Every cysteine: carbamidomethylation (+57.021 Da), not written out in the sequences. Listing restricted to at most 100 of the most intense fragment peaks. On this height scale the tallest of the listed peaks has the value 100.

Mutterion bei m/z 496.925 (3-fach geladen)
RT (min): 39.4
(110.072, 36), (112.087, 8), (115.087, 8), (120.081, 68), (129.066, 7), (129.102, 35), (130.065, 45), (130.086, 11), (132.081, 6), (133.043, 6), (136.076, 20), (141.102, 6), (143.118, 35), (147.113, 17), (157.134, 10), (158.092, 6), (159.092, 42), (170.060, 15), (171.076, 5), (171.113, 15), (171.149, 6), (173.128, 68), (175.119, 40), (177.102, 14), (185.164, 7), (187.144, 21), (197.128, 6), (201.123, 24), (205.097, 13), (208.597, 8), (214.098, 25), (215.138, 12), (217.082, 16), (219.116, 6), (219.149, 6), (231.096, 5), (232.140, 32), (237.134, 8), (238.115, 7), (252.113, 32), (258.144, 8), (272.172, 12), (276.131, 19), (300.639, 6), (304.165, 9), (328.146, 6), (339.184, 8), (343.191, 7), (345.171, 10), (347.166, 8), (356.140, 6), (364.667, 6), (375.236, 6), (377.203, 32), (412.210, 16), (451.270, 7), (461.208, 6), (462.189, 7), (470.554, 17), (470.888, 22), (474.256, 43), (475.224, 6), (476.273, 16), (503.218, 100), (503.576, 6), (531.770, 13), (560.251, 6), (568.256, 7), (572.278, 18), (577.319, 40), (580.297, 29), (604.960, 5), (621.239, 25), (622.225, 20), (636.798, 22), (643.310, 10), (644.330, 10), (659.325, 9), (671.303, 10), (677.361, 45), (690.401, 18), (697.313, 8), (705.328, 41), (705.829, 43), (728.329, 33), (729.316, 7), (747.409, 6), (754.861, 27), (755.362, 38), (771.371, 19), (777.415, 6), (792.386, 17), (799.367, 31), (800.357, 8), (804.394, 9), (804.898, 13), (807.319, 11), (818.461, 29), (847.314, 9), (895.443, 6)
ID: RWCPAGAITVTEK
Estimated confidence: 99%
Also possible: none
Chemical formula: C65H105N19O19S
Calculated monoisotopic mass: 1487.7555 Da
Backbone bonds with an ion: 10 of 12
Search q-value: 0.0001
Stretches of unproven order: R1-W2, T11-E12
Peak labels: 112.087: Imm-R-NH3, 129.102: y1-H2O, 130.086: y1-NH3, 133.043: Imm-C(cam), 147.113: y1, 159.092: Imm-W, 252.113: b3^2, 258.144: y2-H2O, 300.639: b4^2, 343.191: b2, 364.667: b6^2, 377.203: y3, 475.224: a3, 476.273: y4, 503.218: b3, 577.319: y5, 643.310: a5, 671.303: b5, 690.401: y6, 728.329: b6, 771.371: a7, 799.367: b7, 818.461: y8

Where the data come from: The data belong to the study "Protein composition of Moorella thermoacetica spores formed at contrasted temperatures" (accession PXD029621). The sample analysed here came from Moorella thermoacetica ATCC 39073. Experimental condition: strain: ATCC 39073; material: spores; treatment: sporulation at 55 °C; medium: meat liver agar; extract: total spore protein extract. enzyme=trypsin. MS/MS on Exactive Plus, fragmentation by HCD.